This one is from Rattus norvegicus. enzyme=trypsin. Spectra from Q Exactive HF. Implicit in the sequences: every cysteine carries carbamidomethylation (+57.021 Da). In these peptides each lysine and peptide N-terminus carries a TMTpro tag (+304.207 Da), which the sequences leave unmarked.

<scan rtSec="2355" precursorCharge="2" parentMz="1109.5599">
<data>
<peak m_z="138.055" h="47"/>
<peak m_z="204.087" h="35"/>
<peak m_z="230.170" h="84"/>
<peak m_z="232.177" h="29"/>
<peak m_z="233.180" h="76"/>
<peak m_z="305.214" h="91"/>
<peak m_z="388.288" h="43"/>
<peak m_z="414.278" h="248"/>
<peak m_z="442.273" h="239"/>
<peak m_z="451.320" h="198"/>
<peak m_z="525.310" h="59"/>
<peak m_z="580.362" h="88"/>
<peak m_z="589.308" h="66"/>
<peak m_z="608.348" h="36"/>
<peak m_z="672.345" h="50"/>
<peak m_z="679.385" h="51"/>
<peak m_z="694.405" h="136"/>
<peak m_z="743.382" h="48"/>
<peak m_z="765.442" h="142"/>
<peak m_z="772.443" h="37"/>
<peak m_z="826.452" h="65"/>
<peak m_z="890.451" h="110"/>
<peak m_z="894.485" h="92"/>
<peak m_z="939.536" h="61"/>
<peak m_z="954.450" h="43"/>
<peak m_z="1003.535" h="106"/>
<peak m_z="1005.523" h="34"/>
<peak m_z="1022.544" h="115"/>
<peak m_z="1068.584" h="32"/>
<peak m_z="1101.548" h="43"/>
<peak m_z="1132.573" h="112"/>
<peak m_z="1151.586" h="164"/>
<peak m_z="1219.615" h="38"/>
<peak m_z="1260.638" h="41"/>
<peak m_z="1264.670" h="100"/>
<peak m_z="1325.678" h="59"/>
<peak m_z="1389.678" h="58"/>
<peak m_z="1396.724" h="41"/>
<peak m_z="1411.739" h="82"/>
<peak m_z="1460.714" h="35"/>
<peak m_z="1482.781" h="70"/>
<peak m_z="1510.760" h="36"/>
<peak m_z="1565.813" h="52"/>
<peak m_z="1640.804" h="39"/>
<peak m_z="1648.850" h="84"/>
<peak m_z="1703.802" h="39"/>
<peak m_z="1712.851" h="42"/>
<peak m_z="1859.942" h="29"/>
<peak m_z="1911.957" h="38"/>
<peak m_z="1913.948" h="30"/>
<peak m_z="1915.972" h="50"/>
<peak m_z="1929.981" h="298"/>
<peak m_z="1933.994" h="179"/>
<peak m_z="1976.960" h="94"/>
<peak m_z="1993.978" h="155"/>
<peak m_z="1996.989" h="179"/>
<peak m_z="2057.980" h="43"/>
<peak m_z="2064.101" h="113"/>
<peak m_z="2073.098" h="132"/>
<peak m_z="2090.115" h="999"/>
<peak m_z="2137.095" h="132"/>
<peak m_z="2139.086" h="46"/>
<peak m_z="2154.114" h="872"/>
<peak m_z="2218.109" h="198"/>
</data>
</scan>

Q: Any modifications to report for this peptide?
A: Yes. What should be reported: oxidation on M2 and oxidation on M3.

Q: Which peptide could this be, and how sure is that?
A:
1) HM(ox)M(ox)AFIEQEANEK | secure, 99%

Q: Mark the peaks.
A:
  414.278 a1
  442.273 b1
  451.320 y1
  2218.109 parent
  1151.586 y7
  765.442 y4
  694.405 y3
  1022.544 y6
  1132.573 b7-64
  890.451 b5-64
  1003.535 b6-64
  1264.670 y8
  894.485 y5
  305.214 intact tag
  580.362 y2
  1411.739 y9
  1482.781 y10
  589.308 b2
  525.310 b2-64
  1389.678 b9-64
  1565.813 y11-64
  672.345 b3-64
  743.382 b4-64
  954.450 b5
  1712.851 y12-64
  1260.638 b8-64
  1703.802 b12-64
  1460.714 b10-64
  1005.523 y6-17

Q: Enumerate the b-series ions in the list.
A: b1, b2 and b5.